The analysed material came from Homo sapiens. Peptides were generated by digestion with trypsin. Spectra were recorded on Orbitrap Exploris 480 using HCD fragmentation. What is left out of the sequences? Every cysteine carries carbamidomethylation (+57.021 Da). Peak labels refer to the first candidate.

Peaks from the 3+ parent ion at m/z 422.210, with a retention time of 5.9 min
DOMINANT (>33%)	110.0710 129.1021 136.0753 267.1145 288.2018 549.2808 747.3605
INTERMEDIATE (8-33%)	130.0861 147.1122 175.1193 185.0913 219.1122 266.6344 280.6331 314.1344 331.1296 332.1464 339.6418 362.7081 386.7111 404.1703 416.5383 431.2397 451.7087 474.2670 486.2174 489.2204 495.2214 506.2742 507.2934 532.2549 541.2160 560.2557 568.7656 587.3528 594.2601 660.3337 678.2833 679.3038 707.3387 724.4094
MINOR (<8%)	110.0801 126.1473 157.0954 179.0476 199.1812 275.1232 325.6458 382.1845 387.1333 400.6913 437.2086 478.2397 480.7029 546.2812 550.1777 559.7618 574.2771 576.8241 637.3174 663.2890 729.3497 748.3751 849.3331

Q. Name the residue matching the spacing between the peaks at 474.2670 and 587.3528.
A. Taking the difference yields 113.0858, in agreement with leucine or isoleucine (L/I), residue mass 113.0841.

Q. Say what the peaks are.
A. 110.0710 H immonium, 175.1193 y1, 288.2018 y2, 331.1296 b5-NH3^2+, 339.6418 b5^2+, 362.7081 y6^2+, 387.1333 b3-NH3, 416.5383 p-NH3^3+, 431.2397 y7^2+, 474.2670 y4, 480.7029 b8-NH3^2+, 489.2204 b8^2+, 541.2160 b4, 559.7618 y9-H2O^2+, 560.2557 y9-NH3^2+, 568.7656 y9^2+, 587.3528 y5, 678.2833 b5, 724.4094 y6

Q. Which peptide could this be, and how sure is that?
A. KCDHHIADLR 99%

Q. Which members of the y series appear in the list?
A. y1, y2, y4, y5, y6, y7 and y9.